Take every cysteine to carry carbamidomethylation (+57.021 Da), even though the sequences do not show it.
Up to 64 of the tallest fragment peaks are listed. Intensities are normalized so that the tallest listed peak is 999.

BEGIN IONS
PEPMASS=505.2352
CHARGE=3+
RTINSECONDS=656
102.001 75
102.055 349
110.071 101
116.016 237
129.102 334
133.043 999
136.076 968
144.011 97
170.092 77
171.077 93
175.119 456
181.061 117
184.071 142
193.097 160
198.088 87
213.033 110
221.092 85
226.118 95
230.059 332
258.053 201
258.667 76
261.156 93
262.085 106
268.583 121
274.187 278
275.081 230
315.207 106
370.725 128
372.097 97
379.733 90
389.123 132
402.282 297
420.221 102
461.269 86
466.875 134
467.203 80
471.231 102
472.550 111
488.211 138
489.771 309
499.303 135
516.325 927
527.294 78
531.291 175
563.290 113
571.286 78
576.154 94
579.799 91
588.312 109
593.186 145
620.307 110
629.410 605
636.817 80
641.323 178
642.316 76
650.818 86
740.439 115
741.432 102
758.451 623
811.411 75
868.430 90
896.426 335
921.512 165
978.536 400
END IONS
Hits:
#1 CNNM(ox)GYEINKVR (confidence 99%)
Elemental formula: C61H100N20O21S2 | Monoisotopic mass: 1512.6813 Da | Bond coverage: 10 of 11 | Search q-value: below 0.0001 | Neutral mass: 1512.684 Da | Stretches of unproven order: C1-N2
Fragment annotation: 175.119 = y1; 274.187 = y2; 402.282 = y3; 516.325 = y4; 258.667 = y4^2; 629.410 = y5; 315.207 = y5^2; 758.451 = y6; 379.733 = y6^2; 921.512 = y7; 978.536 = y8; 489.771 = y8^2; 563.290 = y9^2; 620.307 = y10^2; 275.081 = b2; 389.123 = b3; 593.186 = b5; 499.303 = y4-NH3; 740.439 = y6-H2O; 741.432 = y6-NH3; 370.725 = y6-H2O^2; 531.291 = y9-CH4SO^2; 588.312 = y10-CH4SO^2; 258.053 = b2-NH3; 372.097 = b3-NH3; 576.154 = b5-NH3; 133.043 = a1; 193.097 = internal GY-CO; 221.092 = internal GY; 262.085 = internal NM(ox); 102.055 = immonium E; 136.076 = immonium Y

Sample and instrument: The peptides result from digestion with trypsin. For these measurements the instrument was Orbitrap Exploris 480.